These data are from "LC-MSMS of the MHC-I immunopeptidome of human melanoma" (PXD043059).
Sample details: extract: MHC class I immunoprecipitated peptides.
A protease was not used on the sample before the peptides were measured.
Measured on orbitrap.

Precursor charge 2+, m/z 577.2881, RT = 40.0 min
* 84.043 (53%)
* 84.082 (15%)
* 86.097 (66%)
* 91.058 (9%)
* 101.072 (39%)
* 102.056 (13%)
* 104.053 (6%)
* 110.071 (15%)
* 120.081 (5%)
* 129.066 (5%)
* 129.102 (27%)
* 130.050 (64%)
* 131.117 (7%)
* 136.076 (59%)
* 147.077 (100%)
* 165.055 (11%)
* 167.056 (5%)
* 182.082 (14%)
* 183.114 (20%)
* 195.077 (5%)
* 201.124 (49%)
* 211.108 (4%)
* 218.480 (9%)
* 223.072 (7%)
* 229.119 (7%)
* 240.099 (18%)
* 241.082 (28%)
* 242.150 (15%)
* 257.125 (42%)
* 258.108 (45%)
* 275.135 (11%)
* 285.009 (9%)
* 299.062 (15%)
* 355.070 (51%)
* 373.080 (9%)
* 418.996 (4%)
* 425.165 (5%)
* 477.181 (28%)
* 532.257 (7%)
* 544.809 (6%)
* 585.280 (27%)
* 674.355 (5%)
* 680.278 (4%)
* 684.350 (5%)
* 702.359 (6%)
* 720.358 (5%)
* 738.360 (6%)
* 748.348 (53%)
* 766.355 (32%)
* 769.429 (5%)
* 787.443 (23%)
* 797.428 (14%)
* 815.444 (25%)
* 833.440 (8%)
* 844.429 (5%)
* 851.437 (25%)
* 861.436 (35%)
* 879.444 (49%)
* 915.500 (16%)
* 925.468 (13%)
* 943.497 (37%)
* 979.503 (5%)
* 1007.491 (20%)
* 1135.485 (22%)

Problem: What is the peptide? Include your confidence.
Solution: EVM(ox)RAYLQQ
Match confidence: 0.99

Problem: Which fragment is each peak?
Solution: y1+ at 147.077 | immonium L/I at 86.097 | y1-NH3+ at 130.050 | immonium Y at 136.076 | b6-H2O+ at 748.348 | immonium E-H2O at 84.043 | a2+ at 201.124 | b7+ at 879.444 | y2-NH3+ at 258.108 | y2-H2O+ at 257.125 | immonium Q at 101.072 | b8-CH4SO+ at 943.497 | b7-H2O+ at 861.436 | b6+ at 766.355 | b5-H2O+ at 585.280 | b7-CH4SO+ at 815.444 | b8+ at 1007.491 | internal-LQ at 242.150 | a1+ at 102.056 | y7+ at 925.468 | y2+ at 275.135 | b2+ at 229.119 | b4+ at 532.257 | immonium M at 104.053 | a6+ at 738.360 | b6-CH4SO+ at 702.359 | y1-H2O+ at 129.066 | a8+ at 979.503 | b2-H2O+ at 211.108

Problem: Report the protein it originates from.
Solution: Actin-related protein 2/3 complex subunit 3 (ARPC3, O15145), residues 127 to 135.